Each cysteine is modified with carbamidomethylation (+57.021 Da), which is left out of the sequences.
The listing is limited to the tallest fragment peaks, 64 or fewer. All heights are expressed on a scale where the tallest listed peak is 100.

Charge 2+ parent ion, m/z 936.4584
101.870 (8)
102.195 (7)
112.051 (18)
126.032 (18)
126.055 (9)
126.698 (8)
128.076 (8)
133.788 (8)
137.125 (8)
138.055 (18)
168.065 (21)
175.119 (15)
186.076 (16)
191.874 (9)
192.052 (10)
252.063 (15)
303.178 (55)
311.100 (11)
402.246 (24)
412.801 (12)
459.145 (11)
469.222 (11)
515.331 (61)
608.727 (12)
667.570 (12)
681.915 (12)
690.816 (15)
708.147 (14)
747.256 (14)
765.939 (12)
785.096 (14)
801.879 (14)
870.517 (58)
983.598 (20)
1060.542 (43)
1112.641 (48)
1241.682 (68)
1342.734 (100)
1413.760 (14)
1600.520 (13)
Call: NNDDATEELNQILVQR (0.99)
Modified residues: none
Elemental formula: C76H126N24O31
Theoretical neutral mass: 1870.9021 Da
Precursor error: +0.1 ppm
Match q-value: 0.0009
Protein match: UBR-type domain-containing protein (A0A913YR09)
Protein's organism: Exaiptasia diaphana
Measured neutral mass: 1870.902 Da
Stretches of unproven order: N1-D4, N10-I12
Fragment annotation: y1 175.119 | y2 303.178 | y3 402.246 | b4 459.145 | y4 515.331 | y7 870.517 | y8 983.598 | y9 1112.641 | y10 1241.682 | y11 1342.734 | y12 1413.760

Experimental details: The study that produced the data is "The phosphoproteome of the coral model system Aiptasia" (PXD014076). Organism(s): Exaiptasia diaphana. Conditions of this sample: material: whole anemones; extract: TiO2 phosphopeptide enrichment after high pH fractionation. Digestion of the proteins employed trypsin. The peak lists were processed by MaxQuant, which moves fragments of known charge to their 1+ m/z.